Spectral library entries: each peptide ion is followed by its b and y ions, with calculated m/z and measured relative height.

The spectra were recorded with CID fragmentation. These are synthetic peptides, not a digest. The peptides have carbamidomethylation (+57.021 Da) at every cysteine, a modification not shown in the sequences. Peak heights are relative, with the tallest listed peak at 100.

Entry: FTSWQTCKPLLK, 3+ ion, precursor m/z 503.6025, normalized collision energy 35
Peak: 249.123 / 8 b2
Peak: 430.257 / 1 y7²⁺
Peak: 470.334 / 1 y4
Peak: 494.286 / 2 y8²⁺
Peak: 587.326 / 3 y9²⁺
Peak: 630.842 / 100 y10²⁺
Peak: 681.847 / 12 b11²⁺

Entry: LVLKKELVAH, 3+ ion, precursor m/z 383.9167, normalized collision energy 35
Peak: 156.077 / 7 y1
Peak: 213.160 / 7 b2
Peak: 227.114 / 3 y2
Peak: 326.182 / 2 y3
Peak: 348.706 / 2 y6²⁺
Peak: 356.242 / 3 b6²⁺
Peak: 412.784 / 6 b7²⁺
Peak: 439.266 / 3 y4
Peak: 454.339 / 1 b4
Peak: 469.295 / 100 y8²⁺
Peak: 497.837 / 2 b9²⁺
Peak: 518.829 / 13 y9²⁺
Peak: 568.309 / 3 y5
Peak: 582.434 / 1 b5
Peak: 696.404 / 5 y6
Peak: 711.476 / 1 b6

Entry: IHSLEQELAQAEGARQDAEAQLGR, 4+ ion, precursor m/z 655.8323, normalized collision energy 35
Peak: 232.140 / 11 y2
Peak: 251.150 / 2 b2
Peak: 272.664 / 3 y5²⁺
Peak: 337.185 / 1 y6²⁺
Peak: 345.224 / 24 y3
Peak: 354.687 / 3 b6²⁺
Peak: 372.704 / 2 y7²⁺
Peak: 405.546 / 1 y11³⁺
Peak: 419.209 / 8 b7²⁺
Peak: 424.553 / 1 y12³⁺
Peak: 467.567 / 8 y13³⁺
Peak: 473.283 / 32 y4
Peak: 475.751 / 35 b8²⁺
Peak: 491.246 / 4 y14³⁺
Peak: 494.246 / 3 y9²⁺
Peak: 511.269 / 46 b9²⁺
Peak: 533.933 / 13 y15³⁺
Peak: 544.320 / 41 y5
Peak: 545.281 / 15 b15³⁺
Peak: 557.612 / 14 y16³⁺
Peak: 572.297 / 17 y10²⁺
Peak: 575.299 / 48 b10²⁺
Peak: 580.309 / 4 b5
Peak: 587.967 / 2 b16³⁺
Peak: 595.306 / 4 y17³⁺
Peak: 607.815 / 14 y11²⁺
Peak: 610.817 / 75 b11²⁺
Peak: 626.310 / 45 b17³⁺
Peak: 636.326 / 75 y12²⁺
Peak: 638.321 / 5 y18³⁺
Peak: 649.989 / 1 b18³⁺
Peak: 673.363 / 29 y6
Peak: 675.338 / 49 b12²⁺
Peak: 681.007 / 2 y19³⁺
Peak: 693.003 / 80 b19³⁺
Peak: 700.847 / 100 y13²⁺
Peak: 703.849 / 11 b13²⁺
Peak: 708.367 / 3 b6
Peak: 716.682 / 36 b20³⁺
Peak: 736.366 / 85 y14²⁺
Peak: 739.368 / 19 b14²⁺
Peak: 744.400 / 8 y7
Peak: 759.368 / 23 b21³⁺
Peak: 797.063 / 64 b22³⁺
Peak: 800.395 / 89 y15²⁺
Peak: 816.070 / 9 b23³⁺
Peak: 817.418 / 24 b15²⁺
Peak: 835.914 / 46 y16²⁺
Peak: 837.410 / 22 b7
Peak: 859.427 / 2 y8
Peak: 881.448 / 9 b16²⁺
Peak: 892.456 / 8 y17²⁺
Peak: 938.961 / 34 b17²⁺
Peak: 950.494 / 10 b8
Peak: 956.977 / 4 y18²⁺
Peak: 974.480 / 19 b18²⁺
Peak: 987.485 / 4 y9
Peak: 1021.531 / 13 b9
Peak: 1039.001 / 40 b19²⁺
Peak: 1074.519 / 5 b20²⁺
Peak: 1138.549 / 2 b21²⁺
Peak: 1149.590 / 3 b10
Peak: 1220.627 / 1 b11

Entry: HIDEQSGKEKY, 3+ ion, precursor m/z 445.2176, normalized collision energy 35
Peak: 182.081 / 18 y1
Peak: 251.150 / 20 b2
Peak: 310.176 / 5 y2
Peak: 312.143 / 8 b5²⁺
Peak: 355.659 / 1 b6²⁺
Peak: 356.187 / 11 y6²⁺
Peak: 366.177 / 17 b3
Peak: 384.170 / 2 b7²⁺
Peak: 420.217 / 16 y7²⁺
Peak: 439.219 / 100 y3
Peak: 484.738 / 13 y8²⁺
Peak: 495.220 / 23 b4
Peak: 512.738 / 24 b9²⁺
Peak: 542.251 / 48 y9²⁺
Peak: 567.314 / 5 y4
Peak: 576.786 / 45 b10²⁺
Peak: 598.793 / 46 y10²⁺
Peak: 623.278 / 10 b5
Peak: 624.335 / 18 y5
Peak: 710.310 / 1 b6
Peak: 711.367 / 15 y6
Peak: 767.332 / 2 b7
Peak: 895.427 / 3 b8

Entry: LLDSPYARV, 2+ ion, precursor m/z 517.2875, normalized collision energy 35
Peak: 227.175 / 31 b2
Peak: 274.187 / 4 y2
Peak: 303.174 / 3 y5²⁺
Peak: 342.202 / 18 b3
Peak: 345.224 / 2 y3
Peak: 429.234 / 23 b4
Peak: 458.748 / 18 b8²⁺
Peak: 460.745 / 3 y8²⁺
Peak: 508.288 / 49 y4
Peak: 605.341 / 50 y5
Peak: 689.350 / 1 b6
Peak: 692.373 / 29 y6
Peak: 760.388 / 2 b7
Peak: 807.400 / 100 y7
Peak: 920.484 / 3 y8